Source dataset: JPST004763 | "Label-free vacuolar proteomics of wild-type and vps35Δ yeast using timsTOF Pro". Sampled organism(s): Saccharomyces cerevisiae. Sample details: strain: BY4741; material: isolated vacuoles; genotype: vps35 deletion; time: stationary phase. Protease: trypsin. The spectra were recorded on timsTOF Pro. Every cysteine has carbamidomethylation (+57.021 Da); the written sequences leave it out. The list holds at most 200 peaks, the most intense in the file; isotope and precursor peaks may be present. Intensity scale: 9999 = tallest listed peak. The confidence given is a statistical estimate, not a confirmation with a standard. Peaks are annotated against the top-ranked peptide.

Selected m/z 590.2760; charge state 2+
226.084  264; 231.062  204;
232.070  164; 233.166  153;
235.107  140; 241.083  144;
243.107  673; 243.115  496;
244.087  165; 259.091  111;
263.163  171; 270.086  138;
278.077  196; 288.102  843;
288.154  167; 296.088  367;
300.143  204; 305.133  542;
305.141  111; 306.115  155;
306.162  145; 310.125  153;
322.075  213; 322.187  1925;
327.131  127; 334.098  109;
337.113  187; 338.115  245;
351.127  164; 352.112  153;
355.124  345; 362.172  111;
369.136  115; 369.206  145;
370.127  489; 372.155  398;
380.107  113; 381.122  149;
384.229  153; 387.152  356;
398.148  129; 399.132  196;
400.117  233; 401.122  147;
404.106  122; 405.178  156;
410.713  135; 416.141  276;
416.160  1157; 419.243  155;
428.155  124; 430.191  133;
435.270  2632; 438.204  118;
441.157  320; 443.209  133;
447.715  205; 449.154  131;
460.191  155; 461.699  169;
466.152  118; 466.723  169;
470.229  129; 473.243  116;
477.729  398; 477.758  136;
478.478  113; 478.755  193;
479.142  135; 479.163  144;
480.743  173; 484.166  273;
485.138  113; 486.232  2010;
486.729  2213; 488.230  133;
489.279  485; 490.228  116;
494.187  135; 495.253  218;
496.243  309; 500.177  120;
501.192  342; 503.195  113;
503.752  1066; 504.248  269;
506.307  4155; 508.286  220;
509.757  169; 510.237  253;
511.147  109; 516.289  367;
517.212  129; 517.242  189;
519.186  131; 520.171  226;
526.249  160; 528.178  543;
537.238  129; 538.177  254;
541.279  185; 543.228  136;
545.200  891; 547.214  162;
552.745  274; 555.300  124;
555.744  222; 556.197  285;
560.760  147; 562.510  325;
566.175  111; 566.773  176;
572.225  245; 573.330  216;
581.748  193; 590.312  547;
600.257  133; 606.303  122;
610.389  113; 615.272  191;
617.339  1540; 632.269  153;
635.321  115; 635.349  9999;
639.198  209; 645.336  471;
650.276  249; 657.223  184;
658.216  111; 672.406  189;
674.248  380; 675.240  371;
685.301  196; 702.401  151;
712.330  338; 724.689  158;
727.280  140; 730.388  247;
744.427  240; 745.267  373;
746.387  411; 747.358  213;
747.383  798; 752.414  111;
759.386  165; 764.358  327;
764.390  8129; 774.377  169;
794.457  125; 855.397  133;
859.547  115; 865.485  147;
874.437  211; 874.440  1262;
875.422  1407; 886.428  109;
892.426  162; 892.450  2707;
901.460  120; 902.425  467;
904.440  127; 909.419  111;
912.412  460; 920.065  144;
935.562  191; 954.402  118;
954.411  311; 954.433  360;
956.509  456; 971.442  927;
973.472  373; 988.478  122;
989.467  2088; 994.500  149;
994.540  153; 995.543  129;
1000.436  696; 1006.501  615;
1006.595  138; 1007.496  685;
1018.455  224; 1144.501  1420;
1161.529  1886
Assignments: 241.08 [int EE-H2O]; 243.11 [int NQ]; 259.09 [int EE]; 270.09 [b(2)-H2O]; 288.10 [b(2)]; 322.19 [y(2)]; 387.15 [int QEE]; 398.15 [b(3)-H2O]; 399.13 [b(3)-NH3]; 416.16 [b(3)]; 435.27 [y(3)]; 489.28 [y(4)-NH3]; 501.19 [int NQEE]; 503.75 [y(8)++]; 506.31 [y(4)]; 528.18 [b(4)-NH3]; 545.20 [b(4)]; 617.34 [y(5)-H2O]; 635.35 [y(5)]; 657.22 [b(5)-NH3]; 674.25 [b(5)]; 727.28 [b(6)-H2O]; 746.39 [y(6)-H2O]; 747.36 [y(6)-NH3]; 764.39 [y(6)]; 874.44 [y(7)-H2O]; 875.42 [y(7)-NH3]; 892.45 [y(7)]; 988.48 [y(8)-H2O]; 989.47 [y(8)-NH3]; 1006.50 [y(8)]; 1007.50 [y(8) iso1]
Proposed peptides: {"(ac)-MNQEEAIFR": 0.99}
Elemental formula: C50H78N14O17S
Error: -1.3 ppm
Species: Saccharomyces cerevisiae